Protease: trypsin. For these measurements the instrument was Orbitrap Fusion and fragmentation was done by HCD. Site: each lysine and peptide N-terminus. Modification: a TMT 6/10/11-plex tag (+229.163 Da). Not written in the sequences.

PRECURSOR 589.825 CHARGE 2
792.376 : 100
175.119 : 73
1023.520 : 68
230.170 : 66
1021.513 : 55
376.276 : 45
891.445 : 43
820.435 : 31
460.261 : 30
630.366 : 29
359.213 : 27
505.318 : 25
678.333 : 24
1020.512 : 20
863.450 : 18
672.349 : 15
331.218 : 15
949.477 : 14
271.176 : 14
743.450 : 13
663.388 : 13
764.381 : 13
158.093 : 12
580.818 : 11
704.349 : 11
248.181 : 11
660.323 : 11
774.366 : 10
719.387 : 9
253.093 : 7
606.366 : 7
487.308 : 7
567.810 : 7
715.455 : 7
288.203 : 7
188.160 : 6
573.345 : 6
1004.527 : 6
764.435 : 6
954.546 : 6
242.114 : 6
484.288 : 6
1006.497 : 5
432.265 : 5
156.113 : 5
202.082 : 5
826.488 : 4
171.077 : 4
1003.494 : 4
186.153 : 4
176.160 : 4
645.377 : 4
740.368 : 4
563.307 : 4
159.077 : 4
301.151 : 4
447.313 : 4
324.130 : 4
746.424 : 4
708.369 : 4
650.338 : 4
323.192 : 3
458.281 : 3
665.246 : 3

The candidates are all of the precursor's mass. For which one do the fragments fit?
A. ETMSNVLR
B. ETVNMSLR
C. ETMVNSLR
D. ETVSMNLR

A (ETMSNVLR).

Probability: 0.99
Ion assignments: 158.093 (y1-NH3), 175.119 (y1), 202.082 (int(SN)), 230.170 (whole tag), 271.176 (y2-NH3), 288.203 (y2), 301.151 (int(SNV)), 331.218 (a1), 359.213 (b1), 432.265 (a2), 460.261 (b2), 484.288 (y4-NH3), 563.307 (a3), 580.818 (precursor-H2O++), 650.338 (a4), 660.323 (b4-H2O), 678.333 (b4), 719.387 (y6), 764.381 (a5), 774.366 (b5-H2O), 792.376 (b5), 820.435 (y7), 863.450 (a6), 891.445 (b6), 1004.527 (b7)